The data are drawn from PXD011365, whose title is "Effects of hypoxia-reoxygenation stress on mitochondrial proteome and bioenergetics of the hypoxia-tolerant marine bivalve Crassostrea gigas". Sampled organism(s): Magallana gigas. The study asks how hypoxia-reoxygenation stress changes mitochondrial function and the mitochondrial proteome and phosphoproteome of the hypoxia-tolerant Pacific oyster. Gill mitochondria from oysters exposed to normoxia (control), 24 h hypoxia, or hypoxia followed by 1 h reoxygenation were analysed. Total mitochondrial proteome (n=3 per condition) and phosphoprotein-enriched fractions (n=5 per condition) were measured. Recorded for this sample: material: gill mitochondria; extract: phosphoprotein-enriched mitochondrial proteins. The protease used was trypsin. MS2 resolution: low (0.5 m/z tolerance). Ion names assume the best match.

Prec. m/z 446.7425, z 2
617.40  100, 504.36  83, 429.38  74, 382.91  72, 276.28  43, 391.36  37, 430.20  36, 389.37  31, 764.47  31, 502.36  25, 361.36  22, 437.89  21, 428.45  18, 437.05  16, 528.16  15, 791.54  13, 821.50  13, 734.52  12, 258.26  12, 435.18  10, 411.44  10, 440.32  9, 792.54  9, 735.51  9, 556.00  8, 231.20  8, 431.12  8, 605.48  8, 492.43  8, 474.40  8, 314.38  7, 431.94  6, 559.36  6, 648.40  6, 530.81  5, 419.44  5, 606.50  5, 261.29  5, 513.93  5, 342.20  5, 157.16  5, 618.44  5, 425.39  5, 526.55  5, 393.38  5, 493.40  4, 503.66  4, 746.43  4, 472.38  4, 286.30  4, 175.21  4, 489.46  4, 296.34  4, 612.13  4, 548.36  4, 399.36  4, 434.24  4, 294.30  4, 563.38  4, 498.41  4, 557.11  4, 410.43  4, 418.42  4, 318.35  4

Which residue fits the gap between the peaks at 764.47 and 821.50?
The two peaks differ by 57.03; this matches glycine (G), residue mass 57.02.

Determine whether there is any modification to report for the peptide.
Negative.

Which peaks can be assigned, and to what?
391.36  y3 +DEK
504.36  y4 +L
617.40  y5 +L
764.47  y6 +F
382.91  y6++
821.50  y7 +G
411.44  y7++
389.37  b4
502.36  b5 +L
474.40  a5
258.26  y2-H2O or b3-H2O
276.28  y2 or b3
437.89  prec-H2O++
618.44  y5 13C

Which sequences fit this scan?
{"AGFLLDEK": 0.99}